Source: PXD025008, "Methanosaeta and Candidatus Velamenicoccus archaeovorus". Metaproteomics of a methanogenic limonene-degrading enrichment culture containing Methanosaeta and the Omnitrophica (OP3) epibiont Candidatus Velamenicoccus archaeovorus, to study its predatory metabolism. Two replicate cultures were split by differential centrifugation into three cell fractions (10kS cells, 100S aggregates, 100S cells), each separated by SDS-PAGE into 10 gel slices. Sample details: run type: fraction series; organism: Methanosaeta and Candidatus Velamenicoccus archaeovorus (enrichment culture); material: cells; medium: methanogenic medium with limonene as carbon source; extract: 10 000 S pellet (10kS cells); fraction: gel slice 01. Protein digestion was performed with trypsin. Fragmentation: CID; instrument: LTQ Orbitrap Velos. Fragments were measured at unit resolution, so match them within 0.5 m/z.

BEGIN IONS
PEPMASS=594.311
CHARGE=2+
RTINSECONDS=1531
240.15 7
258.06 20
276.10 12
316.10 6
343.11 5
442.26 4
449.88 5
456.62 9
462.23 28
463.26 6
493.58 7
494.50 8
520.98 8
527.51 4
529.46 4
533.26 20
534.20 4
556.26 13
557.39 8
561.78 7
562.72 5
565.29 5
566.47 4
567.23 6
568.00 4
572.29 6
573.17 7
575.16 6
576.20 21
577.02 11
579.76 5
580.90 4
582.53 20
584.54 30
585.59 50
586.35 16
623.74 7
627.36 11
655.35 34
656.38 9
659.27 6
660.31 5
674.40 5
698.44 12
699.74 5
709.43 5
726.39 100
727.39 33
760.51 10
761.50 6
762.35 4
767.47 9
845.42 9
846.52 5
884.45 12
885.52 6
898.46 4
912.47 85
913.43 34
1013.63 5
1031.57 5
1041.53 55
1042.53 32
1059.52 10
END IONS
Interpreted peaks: b7 (726.39) | b8 (912.47) | b9 (1041.53) | p-H2O^2+ (585.59) | b8 M+1 (913.43) | b6 (655.35) | b7 M+1 (727.39) | b9 M+1 (1042.53) | y3 (462.23) | y4 (533.26) | y2-H2O (258.06) | b5 (556.26) | a7 (698.44) | a8 (884.45) | y2 (276.10) | a6 (627.36) | b6 M+1 (656.38) | y7 (845.42) | y3 M+1 (463.26) | b7-NH3 (709.43) | b3 (343.11) | y9 (1031.57) | y7 M+1 (846.52) | b4 (442.26) | y4 M+1 (534.20)
Call: RGEVNVAWEK
Conf.: confident, 99%
Other possibilities: none in contention
Mods: none | Molecular formula: C52H82N16O16 | Bonds covered: 8 of 9